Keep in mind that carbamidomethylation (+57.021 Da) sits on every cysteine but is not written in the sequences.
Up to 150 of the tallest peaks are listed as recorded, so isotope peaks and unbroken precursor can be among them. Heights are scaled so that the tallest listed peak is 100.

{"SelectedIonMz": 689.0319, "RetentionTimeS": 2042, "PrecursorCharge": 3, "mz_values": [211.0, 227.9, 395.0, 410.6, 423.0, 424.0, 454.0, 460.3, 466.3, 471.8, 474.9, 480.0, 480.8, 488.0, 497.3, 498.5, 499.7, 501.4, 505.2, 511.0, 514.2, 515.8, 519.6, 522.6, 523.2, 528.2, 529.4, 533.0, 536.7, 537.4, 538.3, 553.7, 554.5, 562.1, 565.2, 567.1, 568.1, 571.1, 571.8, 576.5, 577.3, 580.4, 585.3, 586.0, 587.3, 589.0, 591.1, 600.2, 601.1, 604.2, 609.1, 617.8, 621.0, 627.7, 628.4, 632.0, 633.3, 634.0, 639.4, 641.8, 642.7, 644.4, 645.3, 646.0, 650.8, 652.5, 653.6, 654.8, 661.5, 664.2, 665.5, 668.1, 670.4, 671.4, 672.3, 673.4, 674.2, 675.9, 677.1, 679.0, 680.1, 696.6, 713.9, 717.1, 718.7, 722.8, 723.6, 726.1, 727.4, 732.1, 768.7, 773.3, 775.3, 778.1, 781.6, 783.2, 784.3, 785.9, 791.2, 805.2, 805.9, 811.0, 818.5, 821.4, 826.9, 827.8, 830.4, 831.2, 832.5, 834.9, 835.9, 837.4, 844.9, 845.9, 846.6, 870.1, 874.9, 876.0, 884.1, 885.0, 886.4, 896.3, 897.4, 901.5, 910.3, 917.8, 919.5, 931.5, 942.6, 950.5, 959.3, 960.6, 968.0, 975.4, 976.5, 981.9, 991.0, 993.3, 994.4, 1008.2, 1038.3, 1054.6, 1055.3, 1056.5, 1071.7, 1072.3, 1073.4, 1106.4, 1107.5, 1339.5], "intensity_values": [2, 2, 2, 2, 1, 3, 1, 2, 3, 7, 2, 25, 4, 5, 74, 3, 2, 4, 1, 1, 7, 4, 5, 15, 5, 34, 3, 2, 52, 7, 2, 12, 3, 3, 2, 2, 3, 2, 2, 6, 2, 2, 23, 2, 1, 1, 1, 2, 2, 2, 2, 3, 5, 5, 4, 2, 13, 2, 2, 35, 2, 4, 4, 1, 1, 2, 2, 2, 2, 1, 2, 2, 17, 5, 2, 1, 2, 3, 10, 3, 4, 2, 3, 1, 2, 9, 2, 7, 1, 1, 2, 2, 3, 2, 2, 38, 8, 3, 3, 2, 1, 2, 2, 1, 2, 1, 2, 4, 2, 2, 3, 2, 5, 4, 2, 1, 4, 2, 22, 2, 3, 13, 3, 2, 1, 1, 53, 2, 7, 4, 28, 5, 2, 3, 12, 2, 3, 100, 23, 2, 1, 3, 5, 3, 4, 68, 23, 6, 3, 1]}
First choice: LNANAHPIQLPIGSEDTFK
Probability correct: 99%
Competing matches: nothing close
Mods: none
Share of listed intensity explained: 65%
Cleavages seen: 12 of 18
Protein: Elongation factor G (fusA, A0A2T5IP98)
Position in protein: 156-174
Stretches of unproven order: N4-H6, P7-I8, S14-D16, F18-K19
Annotation:
m/z 726.1: y6
m/z 783.2: y7
m/z 896.3: y8
m/z 993.3: y9
m/z 497.3: y9++
m/z 1106.4: y10
m/z 553.7: y10++
m/z 617.8: y11++
m/z 722.8: y13++
m/z 884.1: y16++
m/z 919.5: y17++
m/z 976.5: y18++
m/z 959.3: b9
m/z 480.0: b9++
m/z 1072.3: b10
m/z 536.7: b10++
m/z 585.3: b11++
m/z 641.8: b12++
m/z 670.4: b13++
m/z 835.9: b16++
m/z 886.4: b17++
m/z 604.2: b6-NH3
m/z 633.3: b12-NH3++ or b12-H2O++
m/z 784.3: y7 isotope
m/z 897.4: y8 isotope
m/z 994.4: y9 isotope
m/z 1073.4: b10 isotope
m/z 1107.5: y10 isotope

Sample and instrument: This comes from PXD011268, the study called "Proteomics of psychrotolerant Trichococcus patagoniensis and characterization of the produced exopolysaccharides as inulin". Organism of origin: Trichococcus patagoniensis. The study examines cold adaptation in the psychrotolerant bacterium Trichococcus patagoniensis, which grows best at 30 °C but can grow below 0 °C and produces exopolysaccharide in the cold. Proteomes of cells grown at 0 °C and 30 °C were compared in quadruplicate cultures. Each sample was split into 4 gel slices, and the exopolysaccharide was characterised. Conditions of this sample: strain: DSM 18806T; material: cells; treatment: growth at 30 °C; extract: French press lysate, in-gel tryptic digest; fraction: gel slice a. Protein digestion was performed with trypsin. Which instrument and fragmentation? LTQ Orbitrap and CID. Fragment m/z values are accurate only to about 0.5.